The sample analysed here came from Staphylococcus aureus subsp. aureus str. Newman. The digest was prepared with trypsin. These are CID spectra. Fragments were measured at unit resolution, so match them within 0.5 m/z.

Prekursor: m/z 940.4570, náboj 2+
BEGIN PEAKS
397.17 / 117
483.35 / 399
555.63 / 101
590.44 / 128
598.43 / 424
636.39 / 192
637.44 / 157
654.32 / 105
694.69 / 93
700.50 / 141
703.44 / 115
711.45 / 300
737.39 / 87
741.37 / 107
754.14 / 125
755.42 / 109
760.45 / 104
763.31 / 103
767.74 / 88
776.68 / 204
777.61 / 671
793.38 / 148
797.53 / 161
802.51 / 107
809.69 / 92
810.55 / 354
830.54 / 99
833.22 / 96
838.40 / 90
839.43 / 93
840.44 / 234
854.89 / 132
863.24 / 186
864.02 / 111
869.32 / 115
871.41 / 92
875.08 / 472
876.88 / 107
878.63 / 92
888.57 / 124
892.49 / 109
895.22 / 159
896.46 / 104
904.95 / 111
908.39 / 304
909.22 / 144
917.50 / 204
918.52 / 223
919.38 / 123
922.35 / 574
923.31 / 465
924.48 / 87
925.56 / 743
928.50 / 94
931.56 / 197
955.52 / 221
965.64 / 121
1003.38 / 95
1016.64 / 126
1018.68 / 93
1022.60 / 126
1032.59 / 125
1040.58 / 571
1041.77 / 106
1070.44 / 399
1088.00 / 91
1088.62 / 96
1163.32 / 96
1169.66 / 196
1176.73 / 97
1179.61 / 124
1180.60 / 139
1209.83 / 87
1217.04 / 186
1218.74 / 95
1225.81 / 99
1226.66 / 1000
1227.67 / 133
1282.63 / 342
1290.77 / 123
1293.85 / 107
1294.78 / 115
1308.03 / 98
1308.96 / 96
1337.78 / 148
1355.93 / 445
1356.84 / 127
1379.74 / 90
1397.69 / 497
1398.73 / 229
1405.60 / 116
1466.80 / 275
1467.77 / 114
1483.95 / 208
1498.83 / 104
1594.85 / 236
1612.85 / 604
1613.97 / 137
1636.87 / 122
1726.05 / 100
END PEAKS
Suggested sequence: MK[Label:13C(6)15N(2)]EQEWDDVIDTNLK[Label:13C(6)15N(2)] (prob. 0.99)
Formula: C68[13C]12H126N16[15N]4O29S | Bond coverage: 12 of 14 | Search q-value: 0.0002 | Measured neutral mass: 1878.899 Da
Peaks accounted for: y4 (483.35) | y5 (598.43) | y6 (711.45) | y7 (810.55) | y8 (925.56) | y9 (1040.58) | y10 (1226.66) | y11 (1355.93) | y13 (1612.85) | y14++ (875.08) | b3 (397.17) | b5 (654.32) | b6 (840.44) | b7 (955.52) | b8 (1070.44) | b9 (1169.66) | b10 (1282.63) | b11 (1397.69) | b12 (1498.83) | y9-H2O (1022.60) | b5-H2O (636.39) | b11-H2O (1379.74) | y13-H2O or b13-H2O (1594.85) | prec-H2O++ (931.56) | y9 isotope (1041.77) | y10 isotope (1227.67) | y11 isotope (1356.84) | b11 isotope (1398.73) | y13 isotope (1613.97)